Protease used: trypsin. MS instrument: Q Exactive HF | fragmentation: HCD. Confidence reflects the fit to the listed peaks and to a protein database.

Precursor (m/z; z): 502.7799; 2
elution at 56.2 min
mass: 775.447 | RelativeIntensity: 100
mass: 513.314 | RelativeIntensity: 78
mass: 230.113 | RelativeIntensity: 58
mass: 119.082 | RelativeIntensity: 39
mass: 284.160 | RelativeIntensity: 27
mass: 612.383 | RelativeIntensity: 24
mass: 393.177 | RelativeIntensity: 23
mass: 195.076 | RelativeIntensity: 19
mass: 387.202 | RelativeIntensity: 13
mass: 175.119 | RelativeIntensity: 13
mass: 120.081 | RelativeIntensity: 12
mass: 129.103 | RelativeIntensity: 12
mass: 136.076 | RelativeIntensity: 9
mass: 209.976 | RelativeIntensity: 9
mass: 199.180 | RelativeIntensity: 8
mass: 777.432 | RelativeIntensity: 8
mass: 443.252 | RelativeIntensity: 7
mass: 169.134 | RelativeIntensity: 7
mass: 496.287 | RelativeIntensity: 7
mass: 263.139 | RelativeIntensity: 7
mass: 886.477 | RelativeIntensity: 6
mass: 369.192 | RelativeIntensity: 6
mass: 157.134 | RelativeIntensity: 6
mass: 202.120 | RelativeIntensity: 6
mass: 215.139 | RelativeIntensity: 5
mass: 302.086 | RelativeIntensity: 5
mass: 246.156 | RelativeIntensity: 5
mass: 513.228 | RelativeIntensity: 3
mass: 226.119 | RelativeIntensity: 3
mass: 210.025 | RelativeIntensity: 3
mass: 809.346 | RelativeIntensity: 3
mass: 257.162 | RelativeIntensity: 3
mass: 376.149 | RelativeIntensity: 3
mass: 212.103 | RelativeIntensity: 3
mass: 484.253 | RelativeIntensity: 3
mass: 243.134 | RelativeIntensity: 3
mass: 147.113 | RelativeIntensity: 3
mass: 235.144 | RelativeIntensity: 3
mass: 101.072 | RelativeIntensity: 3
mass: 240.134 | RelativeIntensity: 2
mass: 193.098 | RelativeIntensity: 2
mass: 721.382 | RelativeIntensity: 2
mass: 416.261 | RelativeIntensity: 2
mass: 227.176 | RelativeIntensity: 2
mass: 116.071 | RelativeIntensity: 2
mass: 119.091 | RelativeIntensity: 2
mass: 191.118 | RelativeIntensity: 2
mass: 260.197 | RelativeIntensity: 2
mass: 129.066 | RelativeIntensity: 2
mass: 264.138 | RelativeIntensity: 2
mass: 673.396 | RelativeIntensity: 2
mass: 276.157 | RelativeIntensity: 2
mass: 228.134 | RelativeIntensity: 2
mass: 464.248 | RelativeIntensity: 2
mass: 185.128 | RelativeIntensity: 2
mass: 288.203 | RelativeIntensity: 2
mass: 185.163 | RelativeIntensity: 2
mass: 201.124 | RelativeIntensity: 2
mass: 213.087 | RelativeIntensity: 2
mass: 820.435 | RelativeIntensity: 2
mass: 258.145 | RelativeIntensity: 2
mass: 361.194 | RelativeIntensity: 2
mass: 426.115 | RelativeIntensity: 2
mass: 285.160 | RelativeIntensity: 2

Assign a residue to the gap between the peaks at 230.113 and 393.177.
The gap amounts to 163.064; the matching residue is tyrosine (Y) at residue mass 163.063.

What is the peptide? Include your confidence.
#1 TQYVPQLR (0.99)

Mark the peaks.
101.07 Imm-Q; 136.08 Imm-Y; 175.12 y1; 202.12 a2; 212.10 b2-18; 213.09 b2-17; 226.12 int PQ; 230.11 b2; 235.14 int YV-28; 257.16 y4^2; 263.14 int YV; 288.20 y2; 376.15 b3-17; 393.18 b3; 416.26 y3; 496.29 y4-17; 513.31 y4; 612.38 y5; 775.45 y6; 886.48 y7-17

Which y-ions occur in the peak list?
y1, y2, y3, y4, y5 and y6.

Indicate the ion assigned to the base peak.
Peak at m/z 775.447, assigned y6: the last 6 residues (YVPQLR), charge 1+.

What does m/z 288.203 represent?
The ion observed at m/z 288.203 is y2. It represents the last 2 residues (LR), charge 1+.

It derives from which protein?
ABC transporter ATP-binding protein (BSQ49_11105, A0A3S6QRF6, Liquorilactobacillus hordei), residues 70 to 77.